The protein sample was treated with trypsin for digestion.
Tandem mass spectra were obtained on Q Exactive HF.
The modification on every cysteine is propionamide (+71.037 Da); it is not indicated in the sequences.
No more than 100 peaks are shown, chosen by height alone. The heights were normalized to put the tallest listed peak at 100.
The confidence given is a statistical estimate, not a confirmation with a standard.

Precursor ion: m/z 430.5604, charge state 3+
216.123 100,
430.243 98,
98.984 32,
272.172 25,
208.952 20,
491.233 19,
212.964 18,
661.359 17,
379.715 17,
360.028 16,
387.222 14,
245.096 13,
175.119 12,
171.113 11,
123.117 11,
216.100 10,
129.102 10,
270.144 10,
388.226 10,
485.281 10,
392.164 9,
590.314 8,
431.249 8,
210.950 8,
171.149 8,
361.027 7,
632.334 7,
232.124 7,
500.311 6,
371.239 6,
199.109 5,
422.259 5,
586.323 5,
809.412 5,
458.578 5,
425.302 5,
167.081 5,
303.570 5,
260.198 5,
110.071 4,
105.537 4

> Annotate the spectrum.
* 175.119 = y1 +R
* 272.172 = y2 +P
* 371.239 = y3 +V
* 485.281 = y4 +N
* 245.096 = b2 +PM(ox)
* 392.164 = b3 +F
* 491.233 = b4 +V

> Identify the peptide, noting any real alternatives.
{"PM(ox)FVVNTNVPR": "99%"}

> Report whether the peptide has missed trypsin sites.
The peptide contains none.

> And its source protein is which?
Macrophage migration inhibitory factor (MIF, P80177), residues 2 to 12.

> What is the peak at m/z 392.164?
The ion observed at m/z 392.164 is b3. It represents the first 3 residues (PMF), charge 1+.